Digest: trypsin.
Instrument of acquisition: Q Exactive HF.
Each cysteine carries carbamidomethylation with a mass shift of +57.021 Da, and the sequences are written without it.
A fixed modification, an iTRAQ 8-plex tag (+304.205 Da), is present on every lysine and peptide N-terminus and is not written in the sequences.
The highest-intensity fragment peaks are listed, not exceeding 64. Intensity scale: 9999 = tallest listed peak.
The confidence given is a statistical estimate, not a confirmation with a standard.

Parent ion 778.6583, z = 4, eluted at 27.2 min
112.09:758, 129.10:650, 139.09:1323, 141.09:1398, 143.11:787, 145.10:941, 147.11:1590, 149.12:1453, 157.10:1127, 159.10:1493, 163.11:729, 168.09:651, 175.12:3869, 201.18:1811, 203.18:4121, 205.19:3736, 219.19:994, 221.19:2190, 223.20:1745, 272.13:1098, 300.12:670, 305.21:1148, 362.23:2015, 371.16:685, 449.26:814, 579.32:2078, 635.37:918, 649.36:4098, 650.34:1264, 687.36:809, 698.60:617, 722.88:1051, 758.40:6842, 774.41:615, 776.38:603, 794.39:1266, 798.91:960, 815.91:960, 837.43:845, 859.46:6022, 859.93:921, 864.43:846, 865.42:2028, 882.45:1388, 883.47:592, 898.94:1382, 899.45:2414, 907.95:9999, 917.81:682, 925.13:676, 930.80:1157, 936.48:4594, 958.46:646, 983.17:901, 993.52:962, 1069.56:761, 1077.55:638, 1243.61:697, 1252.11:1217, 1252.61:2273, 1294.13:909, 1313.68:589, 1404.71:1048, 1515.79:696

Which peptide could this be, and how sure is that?
GSSGGSGAKPSDAASEAARPATSTLNR (prob. 0.99)

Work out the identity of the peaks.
{"y1": 175.12, "y8": 859.46, "y11^2+": 579.32, "y13^2+": 687.36, "y14^2+": 722.88, "y15": 1515.79, "y15^2+": 758.40, "y16^2+": 815.91, "y18^2+": 907.95, "b1": 362.23, "b2": 449.26, "b5": 650.34, "b7": 794.39, "b8": 865.42, "b9^2+": 649.36, "b12^2+": 798.91, "y2-NH3": 272.13, "y10-NH3": 1069.56, "y18-H2O^2+": 898.94, "y18-NH3^2+": 899.45, "b7-H2O": 776.38, "a8": 837.43, "prec-NH3^4+": 774.41, "internal-PSD": 300.12, "R-NH3 immonium": 112.09, "tag ion": 305.21}

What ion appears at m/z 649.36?
Peak at m/z 649.36, assigned b9^2+: the first 9 residues (GSSGGSGAK), charge 2+.

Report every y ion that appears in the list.
y1, y8, y11, y13, y14, y15, y16 and y18.